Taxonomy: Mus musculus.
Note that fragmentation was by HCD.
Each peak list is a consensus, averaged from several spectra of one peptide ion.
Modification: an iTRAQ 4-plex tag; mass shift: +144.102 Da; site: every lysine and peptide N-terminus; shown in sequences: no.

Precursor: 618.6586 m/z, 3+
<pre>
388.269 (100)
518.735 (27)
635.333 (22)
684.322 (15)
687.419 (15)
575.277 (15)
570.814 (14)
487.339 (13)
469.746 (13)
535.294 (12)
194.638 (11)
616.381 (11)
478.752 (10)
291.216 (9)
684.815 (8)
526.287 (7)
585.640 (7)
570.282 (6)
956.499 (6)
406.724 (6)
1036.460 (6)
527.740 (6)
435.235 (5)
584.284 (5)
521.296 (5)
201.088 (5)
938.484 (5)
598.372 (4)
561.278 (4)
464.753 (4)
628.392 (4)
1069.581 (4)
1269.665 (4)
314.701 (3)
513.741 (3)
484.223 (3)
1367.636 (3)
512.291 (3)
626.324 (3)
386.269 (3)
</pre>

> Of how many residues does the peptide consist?
Length: 14 residues.

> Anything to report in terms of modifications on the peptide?
Yes, phosphorylation on S5.

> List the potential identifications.
RLVDS(ph)DGSLAEVPK
Chance of being right: 99%
Close rivals: none in contention

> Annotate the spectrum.
194.638 y2++ | 201.088 internal-AE | 291.216 y1 | 314.701 b4++ | 388.269 y2 | 406.724 b6-H3PO4++ | 435.235 b7-H3PO4++ | 478.752 b8-H3PO4++ | 484.223 b7++ | 487.339 y3 | 518.735 b8-H2O++ | 521.296 y9-H2O++ | 527.740 b8++ | 535.294 b9-H3PO4++ | 570.814 b10-H3PO4++ | 575.277 b9-H2O++ | 584.284 b9++ | 598.372 y4-H2O | 616.381 y4 | 628.392 b4 | 635.333 b11-H3PO4++ | 684.322 b11++ | 684.815 b11++ isotope | 687.419 y5 | 956.499 b8-H3PO4 | 1036.460 b8-H2O | 1069.581 b9-H3PO4 | 1269.665 b11-H3PO4 | 1367.636 b11

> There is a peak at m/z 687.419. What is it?
Ion y5 is the peak at m/z 687.419: the last 5 residues (AEVPK), charge 1+.

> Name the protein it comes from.
Metalloreductase STEAP3 (Steap3, Q8CI59), residues 13 to 26.

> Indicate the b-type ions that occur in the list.
b4, b7, b8, b9 and b11.

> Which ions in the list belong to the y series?
y1, y2, y3, y4 and y5.